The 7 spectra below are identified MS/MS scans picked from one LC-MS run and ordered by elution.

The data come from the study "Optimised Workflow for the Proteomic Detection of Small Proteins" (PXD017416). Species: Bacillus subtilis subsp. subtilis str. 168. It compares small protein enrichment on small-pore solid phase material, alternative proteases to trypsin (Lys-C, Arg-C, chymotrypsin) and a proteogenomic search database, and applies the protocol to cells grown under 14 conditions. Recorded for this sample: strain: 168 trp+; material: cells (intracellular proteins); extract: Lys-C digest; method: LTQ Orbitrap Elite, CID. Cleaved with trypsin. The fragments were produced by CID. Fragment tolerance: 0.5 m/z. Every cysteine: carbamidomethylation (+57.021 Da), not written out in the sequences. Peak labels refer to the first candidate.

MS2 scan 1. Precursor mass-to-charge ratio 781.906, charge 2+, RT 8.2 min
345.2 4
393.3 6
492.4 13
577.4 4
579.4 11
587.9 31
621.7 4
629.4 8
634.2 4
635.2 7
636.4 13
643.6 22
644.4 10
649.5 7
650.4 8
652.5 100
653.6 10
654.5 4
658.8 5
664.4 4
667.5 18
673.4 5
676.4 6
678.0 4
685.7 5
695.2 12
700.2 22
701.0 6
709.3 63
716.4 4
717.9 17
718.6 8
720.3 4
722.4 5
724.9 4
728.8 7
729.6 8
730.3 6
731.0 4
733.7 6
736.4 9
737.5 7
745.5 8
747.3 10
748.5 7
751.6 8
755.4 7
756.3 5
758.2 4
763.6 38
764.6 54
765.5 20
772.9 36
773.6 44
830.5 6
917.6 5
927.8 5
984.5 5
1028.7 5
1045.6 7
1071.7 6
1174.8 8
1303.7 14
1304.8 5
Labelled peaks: 984.5 [y9], 1071.7 [y10], 393.3 [b3], 492.4 [b4], 579.4 [b5], 636.4 [b6], 830.5 [b8], 917.6 [b9], 1045.6 [b10], 1174.8 [b11], 587.9 [b11++], 1303.7 [b12], 652.5 [b12++], 709.3 [b13++], 629.4 [y5-NH3], 716.4 [y6-NH3], 695.2 [y13-H2O++], 755.4 [b7-H2O], 1028.7 [b10-NH3], 745.5 [a7], 772.9 [prec-H2O++], 756.3 [b7-H2O isotope], 1304.8 [b12 isotope]
Leading candidate: RVHVSGHGSQEELK - near certain, 99%

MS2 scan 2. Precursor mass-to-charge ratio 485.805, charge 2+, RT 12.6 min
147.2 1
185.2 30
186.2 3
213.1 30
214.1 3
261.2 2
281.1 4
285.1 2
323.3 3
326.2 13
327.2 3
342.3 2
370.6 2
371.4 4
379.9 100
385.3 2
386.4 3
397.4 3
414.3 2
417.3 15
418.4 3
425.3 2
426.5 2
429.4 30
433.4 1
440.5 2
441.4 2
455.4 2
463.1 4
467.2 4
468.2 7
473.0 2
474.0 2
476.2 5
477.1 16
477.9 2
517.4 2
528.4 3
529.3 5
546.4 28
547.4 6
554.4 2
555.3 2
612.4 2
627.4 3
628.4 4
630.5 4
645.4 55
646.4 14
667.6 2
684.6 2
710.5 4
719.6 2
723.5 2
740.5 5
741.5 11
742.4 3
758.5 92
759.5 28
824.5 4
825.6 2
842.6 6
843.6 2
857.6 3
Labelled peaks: 147.2 [y1], 261.2 [y2], 417.3 [y3], 546.4 [y4], 645.4 [y5], 323.3 [y5++], 758.5 [y6], 379.9 [y6++], 857.6 [y7], 429.4 [y7++], 213.1 [b2], 326.2 [b3], 425.3 [b4], 554.4 [b5], 710.5 [b6], 824.5 [b7], 528.4 [y4-H2O], 529.3 [y4-NH3], 627.4 [y5-H2O], 628.4 [y5-NH3], 740.5 [y6-H2O], 741.5 [y6-NH3], 185.2 [a2], 397.4 [a4], 477.1 [prec-H2O++], 418.4 [y3 isotope], 547.4 [y4 isotope], 646.4 [y5 isotope], 742.4 [y6-NH3 isotope], 759.5 [y6 isotope], 825.6 [b7 isotope]
Leading candidate: IVIVERNK - near certain, 99%

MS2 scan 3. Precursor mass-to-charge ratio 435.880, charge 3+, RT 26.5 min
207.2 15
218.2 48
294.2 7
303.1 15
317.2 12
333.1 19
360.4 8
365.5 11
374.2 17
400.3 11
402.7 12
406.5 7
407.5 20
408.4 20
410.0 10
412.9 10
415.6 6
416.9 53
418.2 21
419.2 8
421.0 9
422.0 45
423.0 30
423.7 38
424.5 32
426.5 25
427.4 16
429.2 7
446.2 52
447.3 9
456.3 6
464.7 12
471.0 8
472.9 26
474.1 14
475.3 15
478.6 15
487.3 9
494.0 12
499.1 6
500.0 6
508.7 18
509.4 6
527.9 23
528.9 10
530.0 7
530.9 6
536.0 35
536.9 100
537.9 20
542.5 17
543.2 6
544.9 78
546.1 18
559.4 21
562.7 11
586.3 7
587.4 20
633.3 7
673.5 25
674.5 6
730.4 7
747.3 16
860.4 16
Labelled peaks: 218.2 [y2], 333.1 [y3], 446.2 [y4], 559.4 [y5], 673.5 [y6], 633.3 [b5], 317.2 [b5++], 747.3 [b6], 374.2 [b6++], 860.4 [b7], 487.3 [b8++], 544.9 [b9++], 447.3 [y4 isotope], 674.5 [y6 isotope]
Leading candidate: CSHTFNLLDAK - near certain, 99%

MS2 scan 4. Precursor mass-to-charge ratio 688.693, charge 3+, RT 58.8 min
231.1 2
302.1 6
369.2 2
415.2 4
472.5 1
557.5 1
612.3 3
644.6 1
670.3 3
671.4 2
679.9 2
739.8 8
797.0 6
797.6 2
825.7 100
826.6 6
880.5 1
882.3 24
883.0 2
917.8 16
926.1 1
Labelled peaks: 739.8 [y12++], 797.0 [y13++], 825.7 [y14++], 882.3 [y15++], 917.8 [y16++], 612.3 [y16+++], 231.1 [b2], 302.1 [b3], 415.2 [b4]
Leading candidate: DDALGDPLITEDHIWLLK - very likely, 90%

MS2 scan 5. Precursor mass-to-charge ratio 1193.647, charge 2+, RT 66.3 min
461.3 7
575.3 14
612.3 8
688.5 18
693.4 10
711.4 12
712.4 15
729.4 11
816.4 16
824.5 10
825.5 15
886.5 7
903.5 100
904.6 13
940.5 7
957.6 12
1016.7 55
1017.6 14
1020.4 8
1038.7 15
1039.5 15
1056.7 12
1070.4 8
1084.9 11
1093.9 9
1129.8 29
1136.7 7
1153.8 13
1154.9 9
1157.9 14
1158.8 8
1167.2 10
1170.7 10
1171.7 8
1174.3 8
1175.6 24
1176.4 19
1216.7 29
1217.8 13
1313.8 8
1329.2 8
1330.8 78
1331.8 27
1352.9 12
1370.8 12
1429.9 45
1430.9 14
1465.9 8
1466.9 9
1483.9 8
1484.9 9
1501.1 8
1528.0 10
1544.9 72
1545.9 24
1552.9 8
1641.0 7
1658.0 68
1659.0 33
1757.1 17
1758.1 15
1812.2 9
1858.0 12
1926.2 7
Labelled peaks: 461.3 [y4], 575.3 [y5], 688.5 [y6], 816.4 [y7], 903.5 [y8], 1016.7 [y9], 1129.8 [y10], 1216.7 [y11], 1330.8 [y12], 1429.9 [y13], 1544.9 [y14], 1658.0 [y15], 1757.1 [y16], 1858.0 [y17], 1093.9 [y20++], 729.4 [b7], 957.6 [b9], 1056.7 [b10], 1170.7 [b11], 1370.8 [b13], 1483.9 [b14], 1812.2 [b17], 1926.2 [b18], 886.5 [y8-NH3], 1313.8 [y12-NH3], 1641.0 [y15-NH3], 612.3 [b6-H2O], 711.4 [b7-H2O], 712.4 [b7-NH3], 824.5 [b8-H2O], 825.5 [b8-NH3], 940.5 [b9-NH3], 1038.7 [b10-H2O], 1039.5 [b10-NH3], 1465.9 [b14-H2O], 1466.9 [b14-NH3], 1552.9 [b15-H2O], 904.6 [y8 isotope], 1017.6 [y9 isotope], 1171.7 [b11 isotope], 1217.8 [y11 isotope], 1331.8 [y12 isotope], 1430.9 [y13 isotope], 1484.9 [b14 isotope], 1545.9 [y14 isotope], 1659.0 [y15 isotope], 1758.1 [y16 isotope]
Leading candidate: AELNTTVLDVNSLLSQLNSLNK - near certain, 99%

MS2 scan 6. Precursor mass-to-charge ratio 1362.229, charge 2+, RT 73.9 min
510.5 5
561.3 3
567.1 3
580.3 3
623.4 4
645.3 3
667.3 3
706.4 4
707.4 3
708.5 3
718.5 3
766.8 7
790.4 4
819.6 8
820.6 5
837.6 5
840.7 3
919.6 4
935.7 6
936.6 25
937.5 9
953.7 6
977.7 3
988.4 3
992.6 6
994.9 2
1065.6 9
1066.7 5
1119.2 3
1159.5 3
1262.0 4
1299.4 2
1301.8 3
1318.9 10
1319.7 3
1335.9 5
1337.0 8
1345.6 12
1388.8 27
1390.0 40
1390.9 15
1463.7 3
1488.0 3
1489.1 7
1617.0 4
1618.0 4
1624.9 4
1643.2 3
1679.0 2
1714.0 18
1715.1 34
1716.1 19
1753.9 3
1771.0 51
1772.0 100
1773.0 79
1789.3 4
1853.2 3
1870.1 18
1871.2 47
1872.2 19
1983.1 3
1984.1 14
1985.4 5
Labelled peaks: 667.3 [y5], 1065.6 [y9], 1388.8 [y12], 1488.0 [y13], 1617.0 [y14], 1714.0 [y15], 1771.0 [y16], 1870.1 [y17], 1983.1 [y18], 953.7 [b9], 1335.9 [b13], 919.6 [y8-NH3], 1753.9 [y16-NH3], 1853.2 [y17-NH3], 510.5 [b5-NH3], 623.4 [b6-NH3], 837.6 [b8-NH3], 992.6 [b10-H2O], 1318.9 [b13-NH3], 936.6 [y8 or b9-NH3], 1066.7 [y9 isotope], 1618.0 [y14 isotope]
Leading candidate: QNQVGLTIVGPEVPLIEGLVDEFEK - very likely, 90%

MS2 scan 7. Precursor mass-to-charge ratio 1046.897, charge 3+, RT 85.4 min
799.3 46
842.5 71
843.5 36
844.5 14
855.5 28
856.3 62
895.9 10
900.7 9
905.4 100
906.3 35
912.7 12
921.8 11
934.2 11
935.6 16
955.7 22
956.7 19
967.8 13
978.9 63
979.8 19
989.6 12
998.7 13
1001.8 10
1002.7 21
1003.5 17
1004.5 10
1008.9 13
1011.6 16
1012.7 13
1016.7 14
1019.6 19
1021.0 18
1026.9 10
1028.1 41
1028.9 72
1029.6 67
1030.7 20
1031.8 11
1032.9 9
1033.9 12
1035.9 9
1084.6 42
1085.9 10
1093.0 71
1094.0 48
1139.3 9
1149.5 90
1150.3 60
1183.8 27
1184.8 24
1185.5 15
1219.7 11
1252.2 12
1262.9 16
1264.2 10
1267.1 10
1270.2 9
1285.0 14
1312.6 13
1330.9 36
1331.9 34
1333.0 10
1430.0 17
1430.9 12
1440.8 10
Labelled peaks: 842.5 [y8], 955.7 [y9], 1084.6 [y10], 1183.8 [y11], 1330.9 [y12], 1430.0 [y13], 1264.2 [y23++], 799.3 [b15++], 855.5 [b16++], 905.4 [b17++], 1028.1 [b19++], 1093.0 [b20++], 1149.5 [b21++], 978.9 [b18++ or y18++], 843.5 [y8 isotope], 1184.8 [y11 isotope], 1331.9 [y12 isotope], 1430.9 [y13 isotope]
Leading candidate: ARIGITHFAQSELGDIVFVELPEVGAEIK - very likely, 90%